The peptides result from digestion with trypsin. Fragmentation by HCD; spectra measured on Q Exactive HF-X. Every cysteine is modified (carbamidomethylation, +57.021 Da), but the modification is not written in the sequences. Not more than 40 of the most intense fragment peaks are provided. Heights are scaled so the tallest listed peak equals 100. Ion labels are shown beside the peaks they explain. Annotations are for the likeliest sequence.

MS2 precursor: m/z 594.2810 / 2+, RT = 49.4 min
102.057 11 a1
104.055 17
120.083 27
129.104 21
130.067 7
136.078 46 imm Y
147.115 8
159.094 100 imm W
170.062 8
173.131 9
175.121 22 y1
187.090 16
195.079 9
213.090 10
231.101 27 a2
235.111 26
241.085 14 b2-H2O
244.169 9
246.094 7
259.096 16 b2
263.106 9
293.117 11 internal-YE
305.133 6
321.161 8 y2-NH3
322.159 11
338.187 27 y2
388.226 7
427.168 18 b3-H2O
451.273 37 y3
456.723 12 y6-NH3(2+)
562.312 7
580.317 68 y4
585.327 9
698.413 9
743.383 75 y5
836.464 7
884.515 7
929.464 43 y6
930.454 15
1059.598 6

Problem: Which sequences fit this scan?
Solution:
  EEWYEIYR: 0.99

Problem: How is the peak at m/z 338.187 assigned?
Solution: The peak at m/z 338.187 is y2: the last 2 residues (YR), charge 1+.

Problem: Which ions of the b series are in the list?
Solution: b2.

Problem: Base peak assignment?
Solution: m/z 159.094 is assigned as imm W, that is, the immonium ion of tryptophan.

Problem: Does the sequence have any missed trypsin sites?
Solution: There are none.